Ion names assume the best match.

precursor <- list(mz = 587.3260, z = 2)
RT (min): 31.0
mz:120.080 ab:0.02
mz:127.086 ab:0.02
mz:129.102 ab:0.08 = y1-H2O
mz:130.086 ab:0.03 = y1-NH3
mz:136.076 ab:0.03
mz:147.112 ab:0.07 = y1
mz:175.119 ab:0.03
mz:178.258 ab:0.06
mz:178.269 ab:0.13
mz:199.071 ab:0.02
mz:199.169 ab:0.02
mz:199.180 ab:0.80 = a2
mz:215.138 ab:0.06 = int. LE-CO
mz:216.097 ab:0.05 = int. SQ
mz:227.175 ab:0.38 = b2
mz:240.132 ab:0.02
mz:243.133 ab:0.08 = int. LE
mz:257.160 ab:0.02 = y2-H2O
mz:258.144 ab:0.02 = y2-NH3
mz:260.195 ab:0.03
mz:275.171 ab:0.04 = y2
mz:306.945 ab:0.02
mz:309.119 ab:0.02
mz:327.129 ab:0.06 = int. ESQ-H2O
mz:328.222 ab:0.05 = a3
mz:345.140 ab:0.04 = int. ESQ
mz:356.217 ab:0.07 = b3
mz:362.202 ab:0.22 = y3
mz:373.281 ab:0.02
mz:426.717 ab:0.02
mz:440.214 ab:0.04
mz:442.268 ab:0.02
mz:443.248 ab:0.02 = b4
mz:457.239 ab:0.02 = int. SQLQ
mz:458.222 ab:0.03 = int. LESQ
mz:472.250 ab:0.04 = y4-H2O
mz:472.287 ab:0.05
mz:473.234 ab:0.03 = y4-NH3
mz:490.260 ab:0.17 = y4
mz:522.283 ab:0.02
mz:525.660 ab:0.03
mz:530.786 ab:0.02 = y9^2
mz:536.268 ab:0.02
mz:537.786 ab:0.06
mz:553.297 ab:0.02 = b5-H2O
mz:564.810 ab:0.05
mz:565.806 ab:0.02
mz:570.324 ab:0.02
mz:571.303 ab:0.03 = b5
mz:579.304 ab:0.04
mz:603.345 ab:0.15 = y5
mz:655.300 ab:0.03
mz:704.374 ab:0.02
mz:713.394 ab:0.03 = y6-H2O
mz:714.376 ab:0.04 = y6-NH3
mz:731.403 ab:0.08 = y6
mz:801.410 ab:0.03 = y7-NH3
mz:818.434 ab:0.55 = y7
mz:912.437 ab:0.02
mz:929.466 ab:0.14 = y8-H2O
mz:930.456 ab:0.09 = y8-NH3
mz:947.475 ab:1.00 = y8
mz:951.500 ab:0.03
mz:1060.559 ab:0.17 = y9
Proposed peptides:
1. LLESQLQSQK (99%)
PTMs: none | Formula: C50H88N14O18 | Error: -2.3 ppm | Cleavages seen: 9 of 9 | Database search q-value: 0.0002 | Observed mass: 1172.637 Da | Residues the ladder does not order: none

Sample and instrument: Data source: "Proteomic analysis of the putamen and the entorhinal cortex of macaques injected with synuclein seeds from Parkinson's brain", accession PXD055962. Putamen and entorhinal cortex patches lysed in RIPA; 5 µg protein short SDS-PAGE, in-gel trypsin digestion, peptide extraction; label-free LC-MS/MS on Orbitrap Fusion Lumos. Sample details: organism: Papio (baboon). Digest: trypsin. MS instrument: Orbitrap Fusion Lumos | fragmentation: HCD.